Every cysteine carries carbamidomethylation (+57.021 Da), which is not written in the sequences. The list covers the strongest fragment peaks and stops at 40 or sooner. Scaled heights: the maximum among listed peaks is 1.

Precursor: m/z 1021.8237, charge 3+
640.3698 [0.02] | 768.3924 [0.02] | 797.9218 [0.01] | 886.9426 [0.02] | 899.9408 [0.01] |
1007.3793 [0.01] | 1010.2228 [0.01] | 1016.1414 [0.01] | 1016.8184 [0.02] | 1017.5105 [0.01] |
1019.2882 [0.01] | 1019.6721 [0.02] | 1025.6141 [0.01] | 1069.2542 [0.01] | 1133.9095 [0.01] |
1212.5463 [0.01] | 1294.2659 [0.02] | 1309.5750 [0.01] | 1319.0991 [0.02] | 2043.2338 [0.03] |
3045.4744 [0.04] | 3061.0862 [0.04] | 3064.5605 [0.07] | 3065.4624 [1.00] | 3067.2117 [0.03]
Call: VTVKPN(deam)GKPVM(ox)EN(deam)TSGASTYTDYTGVNSK
Reliability: 0.50
Alternatives: anything else, 0.50
Precursor neutral mass: 3062.449 Da
Annotation: 640.3698 (b6), 768.3924 (y7), 899.9408 (b18-NH3 2+), 1016.1414 (precursor-NH3 3+), 1212.5463 (y23 2+), 1309.5750 (y25-H2O 2+)

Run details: This one is from Chryseobacterium nematophagum. Recorded for this sample: material: culture supernatant (secreted proteins); genotype: wild type; time: overnight culture; extract: TCA precipitation. Protease for the digest: trypsin. Spectra were acquired on timsTOF HT.